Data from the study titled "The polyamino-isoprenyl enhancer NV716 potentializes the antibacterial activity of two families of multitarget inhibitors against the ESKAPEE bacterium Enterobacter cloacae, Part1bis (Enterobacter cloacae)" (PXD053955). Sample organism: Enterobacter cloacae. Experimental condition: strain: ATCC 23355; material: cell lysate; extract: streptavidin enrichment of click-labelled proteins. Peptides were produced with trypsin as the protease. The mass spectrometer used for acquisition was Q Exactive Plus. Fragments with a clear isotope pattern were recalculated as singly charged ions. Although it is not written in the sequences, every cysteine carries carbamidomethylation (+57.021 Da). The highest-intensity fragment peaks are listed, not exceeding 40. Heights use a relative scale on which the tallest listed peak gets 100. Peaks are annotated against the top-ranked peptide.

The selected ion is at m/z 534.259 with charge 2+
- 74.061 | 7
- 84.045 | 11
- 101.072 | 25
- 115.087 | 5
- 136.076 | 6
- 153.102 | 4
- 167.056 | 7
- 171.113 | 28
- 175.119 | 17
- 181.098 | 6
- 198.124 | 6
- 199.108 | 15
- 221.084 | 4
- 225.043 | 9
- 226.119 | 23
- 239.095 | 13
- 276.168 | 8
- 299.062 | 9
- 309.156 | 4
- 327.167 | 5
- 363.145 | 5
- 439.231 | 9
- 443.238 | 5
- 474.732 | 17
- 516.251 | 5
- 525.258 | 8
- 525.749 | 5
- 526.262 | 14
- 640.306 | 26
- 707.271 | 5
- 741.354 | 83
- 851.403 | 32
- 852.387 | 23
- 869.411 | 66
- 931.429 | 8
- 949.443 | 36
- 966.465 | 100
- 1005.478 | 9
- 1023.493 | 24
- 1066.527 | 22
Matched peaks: 175.119: y1+, 276.168: y2+, 439.231: y3+, 526.262: y4+, 640.306: y5+, 741.354: y6+, 869.411: y7+, 966.465: y8+, 199.108: b2+, 327.167: b3+, 851.403: y7-H2O+, 852.387: y7-NH3+, 949.443: y8-NH3+, 474.732: y8-H2O++, 181.098: b2-H2O+, 309.156: b3-H2O+, 74.061: a1+, 171.113: a2+, 525.258: parent-H2O++, 525.749: parent-NH3++, 198.124: internal-PQ-CO, 226.119: internal-PQ, 84.045: Imm-Q-NH3, 101.072: Imm-Q, 136.076: Imm-Y
Candidate: TPQTNSYTR
Confidence in the match: almost certain
Other possibilities: n/a
Mods: none | Chemical formula: C44H70N14O17 | Theoretical neutral mass: 1066.5043 Da | Intensity explained: 81% | Cleavages seen: 8 of 8 | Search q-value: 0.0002 | Protein match: Protoporphyrinogen IX dehydrogenase [quinone] (hemG, A0ABD0BVJ5) | Residues: 98-106 | Species: Enterobacter cloacae | Observed mass: 1066.503 Da | Order taken from the database: none